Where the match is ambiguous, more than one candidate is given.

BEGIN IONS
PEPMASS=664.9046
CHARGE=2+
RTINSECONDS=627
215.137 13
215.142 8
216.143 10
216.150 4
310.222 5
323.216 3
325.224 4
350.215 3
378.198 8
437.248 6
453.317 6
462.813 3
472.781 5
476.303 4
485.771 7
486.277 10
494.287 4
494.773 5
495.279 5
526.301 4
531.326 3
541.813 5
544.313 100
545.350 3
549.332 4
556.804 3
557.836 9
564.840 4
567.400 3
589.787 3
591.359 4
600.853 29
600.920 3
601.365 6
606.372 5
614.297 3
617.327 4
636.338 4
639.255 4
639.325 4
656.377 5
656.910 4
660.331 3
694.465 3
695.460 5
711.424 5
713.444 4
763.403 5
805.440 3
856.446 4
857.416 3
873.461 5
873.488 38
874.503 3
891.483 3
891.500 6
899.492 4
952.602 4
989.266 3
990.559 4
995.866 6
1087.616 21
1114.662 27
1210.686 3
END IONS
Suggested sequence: KLPVKKQEYPV (confidence 99%)
Modifications: none; Elemental formula: C63H105N15O16; Error: +6.2 ppm; Backbone bonds with an ion: 8 of 10; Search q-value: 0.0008; Protein match: Bile salt-activated lipase (Cel, Q64285); Location: 291-301; Organism: Mus musculus; Residues the ladder does not order: K6-E8
Explained peaks: y2 215.137, internal PVK 325.224, y3 378.198, y7-H2O²⁺ 437.248, internal PVKK 453.317, b8²⁺ 476.303, y9²⁺ 544.313, b9²⁺ 557.836, y10²⁺ 600.853, b10²⁺ 606.372, precursor-NH3²⁺ 656.377, y6 763.403, y7-H2O 873.488, y7 891.500, y8 990.559, y9 1087.616, b9 1114.662

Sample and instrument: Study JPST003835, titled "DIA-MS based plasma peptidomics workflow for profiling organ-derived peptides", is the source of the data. The sample comes from Mus musculus. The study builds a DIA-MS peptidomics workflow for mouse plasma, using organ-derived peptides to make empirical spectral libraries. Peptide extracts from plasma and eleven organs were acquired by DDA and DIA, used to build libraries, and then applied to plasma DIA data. Endogenous peptide extraction from mouse plasma (6 µL equivalent) and organs (400 µg equivalent); timsTOF HT LC-MS with DDA and DIA acquisition; some liver DDA runs compare precursor charge ranges 1-5 and 2-5. Recorded for this sample: material: pancreas; extract: endogenous peptide extract. The peptides were not produced by a protease digestion step. The peptides were measured on timsTOF HT.